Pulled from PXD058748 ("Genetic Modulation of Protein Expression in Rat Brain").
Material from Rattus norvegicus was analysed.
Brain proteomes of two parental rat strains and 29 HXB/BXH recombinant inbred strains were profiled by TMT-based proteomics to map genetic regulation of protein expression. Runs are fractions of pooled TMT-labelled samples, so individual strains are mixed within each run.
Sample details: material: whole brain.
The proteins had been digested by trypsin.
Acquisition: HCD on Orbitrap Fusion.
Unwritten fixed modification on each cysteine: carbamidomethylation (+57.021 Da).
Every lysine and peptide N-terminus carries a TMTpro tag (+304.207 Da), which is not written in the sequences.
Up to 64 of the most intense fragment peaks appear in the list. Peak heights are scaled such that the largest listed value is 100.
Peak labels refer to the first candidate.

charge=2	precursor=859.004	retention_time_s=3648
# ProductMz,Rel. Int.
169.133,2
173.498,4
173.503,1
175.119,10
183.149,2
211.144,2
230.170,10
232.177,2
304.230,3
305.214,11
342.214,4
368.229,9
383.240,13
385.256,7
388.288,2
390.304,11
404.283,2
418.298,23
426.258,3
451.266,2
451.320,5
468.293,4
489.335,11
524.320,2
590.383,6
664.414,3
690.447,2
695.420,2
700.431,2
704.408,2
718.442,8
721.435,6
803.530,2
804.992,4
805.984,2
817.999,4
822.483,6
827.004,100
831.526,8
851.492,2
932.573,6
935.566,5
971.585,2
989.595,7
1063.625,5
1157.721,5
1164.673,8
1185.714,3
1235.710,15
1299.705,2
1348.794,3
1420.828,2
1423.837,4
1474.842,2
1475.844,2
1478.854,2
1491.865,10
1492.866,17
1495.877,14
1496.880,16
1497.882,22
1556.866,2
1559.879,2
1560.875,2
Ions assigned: y1 +R at 175.119, y3 +PI at 385.256, y12 at 1299.705, b1 +L at 418.298, b2 +A at 489.335, b3 +T at 590.383, b4 +Q at 718.442, b5 +L at 831.526, b6 +T at 932.573, b7 +G at 989.595, b9 +PV at 1185.714, y3-NH3 at 368.229, y4-CH4SO at 468.293, y6-CH4SO at 664.414, y7-CH4SO at 721.435, y8-CH4SO at 822.483, y9-CH4SO at 935.566, y10-CH4SO at 1063.625, y11-CH4SO at 1164.673, y12-CH4SO at 1235.710, b4-H2O at 700.431, b7-H2O at 971.585, a1 at 390.304, a4 at 690.447, a5 at 803.530, a9 at 1157.721, precursor-CH4SO++ at 827.004, cleaved tag at 305.214
Peptide: LATQLTGPVM[+15.9949]PIR
Match confidence: near certain, 99%
Theoretical neutral mass: 1715.9929 Da
Intensity explained: 62%
Cleavages seen: 10 of 12
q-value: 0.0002
Precursor neutral mass: 1715.993 Da